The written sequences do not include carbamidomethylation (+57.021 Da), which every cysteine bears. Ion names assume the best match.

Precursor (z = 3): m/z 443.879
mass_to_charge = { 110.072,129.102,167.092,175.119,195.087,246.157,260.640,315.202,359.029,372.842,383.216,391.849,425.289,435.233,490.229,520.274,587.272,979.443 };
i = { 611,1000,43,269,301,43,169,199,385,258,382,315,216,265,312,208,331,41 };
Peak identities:
175.119,y1+
246.157,y2+
383.216,y3+
520.274,y4+
260.640,y4++
490.229,y8++
372.842,y9+++
587.272,y10++
391.849,y10+++
129.102,a2+
167.092,int. GH-CO
195.087,int. GH
110.072,imm. H
Proposed sequence: GVGHACEVHHAR (very high, 99%)
Modifications: only the fixed ones; Chemical formula: C54H84N22O16S; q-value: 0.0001; Protein match: L-serine ammonia-lyase (PP_2930, Q88IR9); Position in protein: 40-51; Species: Pseudomonas putida; Precursor neutral mass: 1328.615 Da

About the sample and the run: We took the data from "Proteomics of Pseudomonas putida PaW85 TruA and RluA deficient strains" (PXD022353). This one is from Pseudomonas putida KT2440. Sample conditions: strain: PaW85 (KT2440 isogenic); material: whole cells; genotype: rluA deletion; medium: M9 glucose + casamino acids; time: mid-log phase. Proteins were digested with trypsin. Data were collected on LTQ Orbitrap XL.